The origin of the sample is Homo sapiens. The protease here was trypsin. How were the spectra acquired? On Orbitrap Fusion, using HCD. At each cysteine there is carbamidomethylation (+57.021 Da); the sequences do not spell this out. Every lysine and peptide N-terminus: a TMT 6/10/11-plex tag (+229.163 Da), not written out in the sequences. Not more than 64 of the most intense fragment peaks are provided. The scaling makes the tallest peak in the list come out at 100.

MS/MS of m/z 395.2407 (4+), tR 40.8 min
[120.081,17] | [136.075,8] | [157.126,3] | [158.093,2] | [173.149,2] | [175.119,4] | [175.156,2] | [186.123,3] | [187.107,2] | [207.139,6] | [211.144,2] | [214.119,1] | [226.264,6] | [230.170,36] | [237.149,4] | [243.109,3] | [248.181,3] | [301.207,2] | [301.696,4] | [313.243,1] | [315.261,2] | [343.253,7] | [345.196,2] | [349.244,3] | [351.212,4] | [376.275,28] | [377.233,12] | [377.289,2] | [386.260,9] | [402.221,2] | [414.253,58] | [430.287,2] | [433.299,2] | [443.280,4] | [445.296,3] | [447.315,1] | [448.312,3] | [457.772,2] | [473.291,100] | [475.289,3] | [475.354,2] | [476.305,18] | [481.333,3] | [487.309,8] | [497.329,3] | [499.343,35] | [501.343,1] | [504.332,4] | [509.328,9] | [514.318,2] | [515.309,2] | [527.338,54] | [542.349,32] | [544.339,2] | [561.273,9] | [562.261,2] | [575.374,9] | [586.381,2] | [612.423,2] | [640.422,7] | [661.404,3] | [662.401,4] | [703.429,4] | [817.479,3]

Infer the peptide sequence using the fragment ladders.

Given a precursor m/z of 395.2407 and a charge of 4+, the neutral mass equals 1576.934 Da.

y ladder, read from the C-terminal end, beginning with water plus a proton (19.018):
y1 376.275: +357.257 = K(+229.16)
y2 504.332: +128.057 = Q
y4 662.401: +158.069 = a mass that would fit A + S, or G + T
From: last y ion; to: whole peptide (MH+); difference: 915.54 = residues left unassigned

Beginning at a proton (1.007), read the b ions from the N-terminus:
b1 377.233: +376.226 = F with the terminal +229.16
b2 476.305: +99.072 = V
b3 575.374: +99.069 = V
b4 703.429: +128.055 = Q
b5 817.479: +114.050 = N

From b 817.479, y 662.401 and the neutral mass: 99.07 = V

Result: FVVQNV<158.069>QK, incomplete where a mass is shown.

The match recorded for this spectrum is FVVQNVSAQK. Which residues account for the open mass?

Gap 158.069 -> SA (158.069)
Total: 1576.934 Da calculated, 1576.934 Da from the precursor.

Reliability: firm
Assigned peaks: 376.275 -> y1+, 504.332 -> y2+, 662.401 -> y4+, 377.233 -> b1+, 476.305 -> b2+, 575.374 -> b3+, 703.429 -> b4+, 817.479 -> b5+, 487.309 -> y2-NH3+, 349.244 -> a1+, 448.312 -> a2+, 120.081 -> imm F, 230.170 -> intact tag